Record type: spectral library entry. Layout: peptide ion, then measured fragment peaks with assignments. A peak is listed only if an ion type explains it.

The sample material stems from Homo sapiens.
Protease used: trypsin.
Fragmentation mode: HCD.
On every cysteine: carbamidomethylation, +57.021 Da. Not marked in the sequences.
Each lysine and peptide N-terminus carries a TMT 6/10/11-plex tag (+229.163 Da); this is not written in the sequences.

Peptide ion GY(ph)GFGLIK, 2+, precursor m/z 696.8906
120.081  27.7 <imm(F)>
136.076  11.1 <imm(Y)>
216.042  14.4 <imm(Y(ph))>
230.170  100.0 <cleaved tag>
287.192  14.3 <b1>
376.276  80.3 <y1>
489.361  19.9 <y2>
587.246  9.7 <b3>
647.902  9.5 <precursor-H3PO4^2>
659.467  16.3 <y4>
706.314  12.2 <a4>
734.312  18.5 <b4>
791.333  16.9 <b5>
806.533  16.4 <y5>
863.558  8.4 <y6>
876.423  20.0 <a6>
904.417  31.7 <b6>
989.503  13.5 <a7>
1017.498  24.2 <b7>
Match confidence: near certain, 99%

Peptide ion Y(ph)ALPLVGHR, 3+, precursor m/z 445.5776
110.072  7.0 <imm(H)>
156.593  1.6 <y2^2>
158.093  3.9 <y1-NH3>
167.093  2.4 <internal GH-CO>
175.119  32.5 <y1>
183.149  23.2 <internal LP-CO>
185.103  1.9 <y3^2>
195.087  8.6 <internal GH>
211.144  8.8 <internal LP>
230.170  4.5 <cleaved tag>
234.637  2.9 <y4^2>
294.156  5.0 <internal VGH>
295.151  4.5 <y2-NH3>
312.178  4.6 <y2>
339.706  4.8 <y6^2>
352.173  5.1 <y3-NH3>
369.199  41.0 <y3>
451.240  4.0 <y4-NH3>
468.267  60.3 <y4>
473.199  27.0 <b1>
516.241  33.9 <a2>
544.236  63.8 <b2>
564.325  2.2 <y5-NH3>
581.351  35.2 <y5>
629.325  27.5 <a3>
657.320  100.0 <b3>
661.376  1.8 <y6-NH3>
678.404  16.5 <y6>
754.373  4.1 <b4>
839.461  7.1 <a5>
867.457  8.4 <b5>
Match confidence: near certain, 99%

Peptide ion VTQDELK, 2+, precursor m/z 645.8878
102.056  4.2 <imm(E)>
230.171  100.0 <cleaved tag>
301.244  24.3 <a1>
329.239  24.8 <b1>
376.276  24.0 <y1>
430.287  8.5 <b2>
489.361  11.6 <y2>
530.351  2.5 <a3>
558.345  4.7 <b3>
600.391  2.4 <y3-H2O>
618.403  17.3 <y3>
636.882  5.0 <precursor-H2O^2>
673.373  20.8 <b4>
733.430  7.8 <y4>
774.421  3.5 <a5>
802.413  12.1 <b5>
861.488  4.8 <y5>
887.505  2.4 <a6>
915.499  7.8 <b6>
962.537  19.8 <y6>
Match confidence: near certain, 99%

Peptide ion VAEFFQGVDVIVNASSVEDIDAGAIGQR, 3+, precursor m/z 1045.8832
101.072  21.6 <imm(Q)>
102.056  6.8 <imm(E)>
120.081  83.1 <imm(F)>
157.097  10.6 <internal GV>
175.119  36.5 <y1>
186.087  28.6 <internal QG>
187.108  8.6 <internal SV>
214.119  5.8 <internal VN>
215.103  8.4 <internal VD>
230.171  73.6 <cleaved tag>
272.124  33.0 <internal GVD>
285.156  6.2 <internal QGV>
329.239  20.7 <b1>
360.199  42.9 <y3>
398.240  6.8 <internal IVNA>
400.183  22.4 <internal QGVD>
473.284  7.5 <y4>
529.319  24.1 <b3>
601.342  32.9 <y6>
672.380  100.0 <y7>
676.387  98.5 <b4>
787.405  34.0 <y8>
823.456  68.4 <b5>
900.492  42.4 <y9>
951.515  43.5 <b6>
1008.535  52.6 <b7>
1015.515  26.3 <y10>
1107.602  25.5 <b8>
1144.567  48.2 <y11>
1222.633  80.6 <b9>
1243.625  23.1 <y12>
1321.694  38.3 <b10>
1330.657  25.0 <y13>
1417.685  27.8 <y14>
1434.782  20.6 <b11>
1602.776  10.1 <y16>
1603.769  19.5 <y16+i>
1701.840  9.2 <y17>
Match confidence: near certain, 99%